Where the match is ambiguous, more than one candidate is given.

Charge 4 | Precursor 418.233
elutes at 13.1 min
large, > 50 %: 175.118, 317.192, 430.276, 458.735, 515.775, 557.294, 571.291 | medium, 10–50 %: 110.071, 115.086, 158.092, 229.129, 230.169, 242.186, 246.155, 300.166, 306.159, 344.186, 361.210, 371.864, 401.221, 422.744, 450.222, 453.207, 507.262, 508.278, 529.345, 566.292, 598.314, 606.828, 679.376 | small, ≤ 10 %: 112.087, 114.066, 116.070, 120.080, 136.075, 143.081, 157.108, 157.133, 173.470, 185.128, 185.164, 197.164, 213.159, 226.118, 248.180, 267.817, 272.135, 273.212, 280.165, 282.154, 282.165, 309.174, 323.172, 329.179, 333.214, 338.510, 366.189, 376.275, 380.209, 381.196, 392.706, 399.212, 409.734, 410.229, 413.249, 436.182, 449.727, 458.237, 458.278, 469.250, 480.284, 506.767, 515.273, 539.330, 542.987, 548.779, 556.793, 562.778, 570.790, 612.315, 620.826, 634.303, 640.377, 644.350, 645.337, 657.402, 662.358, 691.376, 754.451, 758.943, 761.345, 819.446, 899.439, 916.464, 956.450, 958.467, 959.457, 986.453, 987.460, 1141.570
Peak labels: immonium H at 110.071; immonium R-NH3 at 112.087; int AA-CO at 115.086; immonium F at 120.080; int AA at 143.081; y(1)-H2O at 157.108; int LA-CO at 157.133; y(1)-NH3 at 158.092; y(1) at 175.118; int LA at 185.128; int VL-CO at 185.164; int VL at 213.159; int PQ at 226.118; y(2)-NH3 at 229.129; whole tag at 230.169; y(2) at 246.155; b(4)+++ at 267.817; int RD at 272.135; y(3)-NH3 at 300.166; b(5)+++ at 306.159; y(3) at 317.192; b(3)++ at 323.172; a(1) at 333.214; b(6)+++ at 338.510; b(1) at 361.210; b(7)+++ at 381.196; b(4)-NH3++ at 392.706; b(4)++ at 401.221; y(4)-NH3 at 413.249; y(4) at 430.276; b(5)-H2O++ at 449.727; b(5)-NH3++ at 450.222; b(5)++ at 458.735; a(2) at 480.284; b(6)++ at 507.262; b(2) at 508.278; y(5) at 529.345; b(7)-NH3++ at 562.778; b(7)++ at 571.291; b(8)-NH3++ at 612.315; b(8)++ at 620.826; y(6)-NH3 at 640.377; b(3) at 645.337; y(6) at 657.402; y(7) at 754.451; b(5)-NH3 at 899.439; b(5) at 916.464; b(7) at 1141.570
Possible identities:
#1 [+229.1629]-MFHRDPQVLAAR (0.99)
Molecular formula: C71[13C]4H121N22[15N]O18S
Intensity explained: 62%
Bond coverage: 11 of 11
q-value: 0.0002
Protein match: Uncharacterized protein (CTHT_0069900, G0SHG1)
Residues: 244-255
Taxon: Chaetomium thermophilum
Measured neutral mass: 1668.903 Da
Order taken from the database: none

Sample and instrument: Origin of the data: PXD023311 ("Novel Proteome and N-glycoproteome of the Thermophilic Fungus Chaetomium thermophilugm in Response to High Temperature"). Source organism: Thermochaetoides thermophila. Sample conditions: strain: CGMCC 3.17990; material: mycelium; medium: CCM medium; time: 3 days growth; temperature: 30, 50 and 55 °C mixed in one TMT set; fraction: 9. The protease here was trypsin. Spectra were recorded on Q Exactive Plus using HCD fragmentation.